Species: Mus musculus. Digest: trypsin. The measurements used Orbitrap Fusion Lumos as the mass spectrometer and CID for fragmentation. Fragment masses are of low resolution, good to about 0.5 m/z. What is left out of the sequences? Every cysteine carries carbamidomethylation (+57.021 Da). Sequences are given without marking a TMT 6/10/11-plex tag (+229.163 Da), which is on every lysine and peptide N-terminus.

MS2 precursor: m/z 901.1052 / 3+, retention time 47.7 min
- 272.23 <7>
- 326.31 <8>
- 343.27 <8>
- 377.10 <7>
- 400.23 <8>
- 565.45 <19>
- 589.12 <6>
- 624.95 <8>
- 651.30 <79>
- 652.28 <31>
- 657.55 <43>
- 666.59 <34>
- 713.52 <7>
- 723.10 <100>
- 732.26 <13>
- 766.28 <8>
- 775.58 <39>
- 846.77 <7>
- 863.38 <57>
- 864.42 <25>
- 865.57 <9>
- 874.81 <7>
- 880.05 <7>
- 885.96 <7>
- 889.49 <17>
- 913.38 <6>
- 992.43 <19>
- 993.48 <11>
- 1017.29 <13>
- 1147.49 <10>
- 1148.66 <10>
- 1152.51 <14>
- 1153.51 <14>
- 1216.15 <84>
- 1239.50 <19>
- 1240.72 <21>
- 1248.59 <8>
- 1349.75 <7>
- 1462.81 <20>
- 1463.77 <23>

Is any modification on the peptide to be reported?
No reportable modification.

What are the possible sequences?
{"GIPSEAESFTTLSCEPDPPNAPR": "99%"}

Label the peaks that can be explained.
[(272.23, "y2+"), (343.27, "y3+"), (651.30, "y6+"), (326.31, "y6++"), (863.38, "y8+"), (992.43, "y9+"), (1152.51, "y10+"), (1239.50, "y11+"), (400.23, "b2+"), (713.52, "b5+"), (913.38, "b7+"), (1147.49, "b9+"), (1248.59, "b10+"), (624.95, "b10++"), (1349.75, "b11+"), (1462.81, "b12+"), (732.26, "b12++"), (775.58, "b13++"), (885.96, "y16-H2O++"), (666.59, "b11-H2O++"), (723.10, "b12-H2O++"), (652.28, "y6+ iso1"), (864.42, "y8+ iso1"), (993.48, "y9+ iso1"), (1463.77, "b12+ iso1")]

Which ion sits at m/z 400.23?
At m/z 400.23 the ion is b2+, which denotes the first 2 residues (GI), charge 1+.

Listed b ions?
b2, b5, b7, b9, b10, b11, b12 and b13.

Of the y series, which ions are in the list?
y2, y3, y6, y8, y9, y10 and y11.

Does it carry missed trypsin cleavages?
There are none.